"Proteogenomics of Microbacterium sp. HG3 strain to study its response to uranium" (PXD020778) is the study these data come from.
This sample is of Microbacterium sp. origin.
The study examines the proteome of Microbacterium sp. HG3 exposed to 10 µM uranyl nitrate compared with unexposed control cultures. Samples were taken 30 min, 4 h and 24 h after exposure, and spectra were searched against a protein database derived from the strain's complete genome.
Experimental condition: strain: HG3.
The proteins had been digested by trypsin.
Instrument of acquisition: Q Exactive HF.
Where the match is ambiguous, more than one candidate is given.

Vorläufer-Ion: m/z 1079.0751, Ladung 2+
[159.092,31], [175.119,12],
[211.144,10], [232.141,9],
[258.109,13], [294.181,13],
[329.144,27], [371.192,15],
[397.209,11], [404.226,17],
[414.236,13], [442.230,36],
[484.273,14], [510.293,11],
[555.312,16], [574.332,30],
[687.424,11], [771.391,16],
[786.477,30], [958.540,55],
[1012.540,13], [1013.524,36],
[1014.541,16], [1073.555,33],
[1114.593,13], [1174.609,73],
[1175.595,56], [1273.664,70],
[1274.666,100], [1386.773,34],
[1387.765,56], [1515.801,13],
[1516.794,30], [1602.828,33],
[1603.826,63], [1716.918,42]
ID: AAADLLSEIVTDGDVLGLTAGR (99%)
Modifications: none
Calculated monoisotopic mass: 2156.1325 Da
Precursor error: +1.5 ppm
Intensity explained: 72%
Bond coverage: 15 of 21
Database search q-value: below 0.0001
Neutral mass: 2156.136 Da
Residues whose order the peaks leave open: A1-D4, G13-D14, G17-L18, T19-A20
Explained peaks: 175.119: y1, 232.141: y2, 258.109: internal-AAD, 329.144: b4, 371.192: internal-AADL, 404.226: y4, 414.236: a5, 442.230: b5, 555.312: b6, 574.332: y6, 687.424: y7, 771.391: b8, 786.477: y8, 958.540: y10, 1073.555: y11, 1174.609: y12, 1273.664: y13, 1274.666: y13 M+1, 1386.773: y14, 1387.765: y14 M+1, 1515.801: y15, 1602.828: y16, 1603.826: y16 M+1